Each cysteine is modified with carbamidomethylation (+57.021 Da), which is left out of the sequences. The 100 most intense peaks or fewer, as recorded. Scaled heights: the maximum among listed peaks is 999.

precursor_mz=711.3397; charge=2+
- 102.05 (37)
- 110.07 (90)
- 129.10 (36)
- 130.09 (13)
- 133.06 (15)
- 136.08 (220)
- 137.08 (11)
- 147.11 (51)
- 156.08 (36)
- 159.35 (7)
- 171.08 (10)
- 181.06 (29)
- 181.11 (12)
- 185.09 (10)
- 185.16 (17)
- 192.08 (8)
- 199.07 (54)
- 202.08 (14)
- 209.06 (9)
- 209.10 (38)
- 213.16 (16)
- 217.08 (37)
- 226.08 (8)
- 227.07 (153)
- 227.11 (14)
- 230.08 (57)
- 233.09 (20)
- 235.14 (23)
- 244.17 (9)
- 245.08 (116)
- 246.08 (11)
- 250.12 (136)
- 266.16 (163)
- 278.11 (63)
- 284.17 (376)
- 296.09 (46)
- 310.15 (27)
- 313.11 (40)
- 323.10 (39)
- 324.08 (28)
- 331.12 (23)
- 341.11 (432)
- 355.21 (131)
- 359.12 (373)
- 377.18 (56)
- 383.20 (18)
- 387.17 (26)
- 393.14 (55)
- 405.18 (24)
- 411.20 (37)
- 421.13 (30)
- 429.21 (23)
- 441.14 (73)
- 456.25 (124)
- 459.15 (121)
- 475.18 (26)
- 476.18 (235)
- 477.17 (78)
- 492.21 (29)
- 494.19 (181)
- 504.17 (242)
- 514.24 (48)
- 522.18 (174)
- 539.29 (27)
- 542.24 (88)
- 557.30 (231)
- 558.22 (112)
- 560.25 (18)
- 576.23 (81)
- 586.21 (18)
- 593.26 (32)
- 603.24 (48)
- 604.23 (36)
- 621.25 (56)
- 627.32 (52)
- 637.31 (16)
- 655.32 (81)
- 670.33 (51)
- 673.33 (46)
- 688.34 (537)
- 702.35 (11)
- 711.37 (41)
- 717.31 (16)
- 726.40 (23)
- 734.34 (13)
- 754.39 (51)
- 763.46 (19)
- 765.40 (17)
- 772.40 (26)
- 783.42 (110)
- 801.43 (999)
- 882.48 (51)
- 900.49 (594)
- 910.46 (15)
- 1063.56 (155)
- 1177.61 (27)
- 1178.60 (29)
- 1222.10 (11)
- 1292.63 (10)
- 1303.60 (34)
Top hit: EDNYVIMTTAHK (99%)
PTMs: none
Molecular formula: C61H96N16O21S
Calculated mass: 1420.6657 Da
Explained intensity: 77%
Cleavages seen: 11 of 11
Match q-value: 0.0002
Neutral mass: 1420.665 Da
Annotated peaks: y1 (147.11); y2 (284.17); y3 (355.21); y4 (456.25); y5 (557.30); y6 (688.34); y7 (801.43); y8 (900.49); y9 (1063.56); y10 (1177.61); y11 (1292.63); b2 (245.08); b3 (359.12); b4 (522.18); b5 (621.25); b6 (734.34); y1-H2O (129.10); y1-NH3 (130.09); y2-H2O (266.16); y5-H2O (539.29); y6-H2O (670.33); y7-H2O (783.42); y8-H2O (882.48); b2-H2O (227.07); b3-H2O (341.11); b4-H2O (504.17); b5-H2O (603.24); b5-NH3 (604.23); b6-NH3 (717.31); a1 (102.05); a2 (217.08); a3 (331.12); a4 (494.19); internal AH-CO (181.11); internal VI-CO (185.16); internal AH (209.10); internal VI (213.16); internal DN (230.08); internal NY-CO (250.12); internal NY (278.11); internal TAH (310.15); internal NYV (377.18); internal DNY (393.14); internal MTTA (405.18); internal TTAH (411.20); internal DNYV (492.21); imm H (110.07); imm Y (136.08); imm Y isotope (137.08); b2 isotope (246.08)

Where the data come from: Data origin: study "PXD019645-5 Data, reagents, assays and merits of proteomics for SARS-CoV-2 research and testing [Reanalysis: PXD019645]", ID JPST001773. Protein cleavage by trypsin. The experiment used Orbitrap Fusion Lumos as its mass spectrometer.